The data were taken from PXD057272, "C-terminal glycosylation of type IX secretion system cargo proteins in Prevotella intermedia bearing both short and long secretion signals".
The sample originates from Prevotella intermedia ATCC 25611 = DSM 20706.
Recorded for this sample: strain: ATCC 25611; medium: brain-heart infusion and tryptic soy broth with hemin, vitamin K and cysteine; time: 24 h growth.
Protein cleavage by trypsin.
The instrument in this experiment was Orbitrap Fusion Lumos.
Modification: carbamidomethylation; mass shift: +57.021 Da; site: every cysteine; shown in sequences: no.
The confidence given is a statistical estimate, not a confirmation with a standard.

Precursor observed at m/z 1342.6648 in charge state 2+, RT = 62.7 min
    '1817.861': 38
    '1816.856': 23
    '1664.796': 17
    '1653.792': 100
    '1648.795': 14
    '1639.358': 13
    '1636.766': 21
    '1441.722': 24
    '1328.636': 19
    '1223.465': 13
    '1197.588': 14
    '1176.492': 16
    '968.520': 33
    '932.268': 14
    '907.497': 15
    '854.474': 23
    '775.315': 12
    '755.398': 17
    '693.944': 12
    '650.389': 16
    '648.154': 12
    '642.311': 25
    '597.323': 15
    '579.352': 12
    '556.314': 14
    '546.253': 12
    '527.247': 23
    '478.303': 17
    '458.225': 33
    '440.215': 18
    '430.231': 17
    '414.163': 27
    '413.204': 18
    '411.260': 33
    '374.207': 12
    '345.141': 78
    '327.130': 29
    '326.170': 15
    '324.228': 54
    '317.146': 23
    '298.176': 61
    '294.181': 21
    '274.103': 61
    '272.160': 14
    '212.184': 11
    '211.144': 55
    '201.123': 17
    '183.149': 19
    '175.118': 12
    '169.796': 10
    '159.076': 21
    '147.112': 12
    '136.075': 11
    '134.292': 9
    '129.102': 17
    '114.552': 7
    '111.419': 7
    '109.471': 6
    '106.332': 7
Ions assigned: y1-H2O 129.102 | immonium Y 136.075 | y1 147.112 | b2 159.076 | int. PL-CO 183.149 | int. IS 201.123 | int. PL 211.144 | int. AIS 272.160 | b3 274.103 | y2 294.181 | int. ISP 298.176 | a4 317.146 | int. PLI 324.228 | int. PDL 326.170 | b4-H2O 327.130 | b4 345.141 | int. IYP 374.207 | int. ISPL 411.260 | a5 430.231 | b5-H2O 440.215 | b5 458.225 | y4 478.303 | b6-H2O 527.247 | y5 579.352 | b7 642.311 | y6 650.389 | b8 755.398 | y8 854.474 | y9 968.520 | y11 1197.588 | y12 1328.636 | y13 1441.722 | y15-NH3 1636.766 | y15 1653.792 | y16 1816.856 | y16 iso1 1817.861
Suggested sequence: SADAISPLIYPDLMNDNGFATALFK
Posterior probability: 99%
PTMs: none
Calculated mass: 2683.3204 Da
Error: -2.0 ppm
Matched intensity: 78%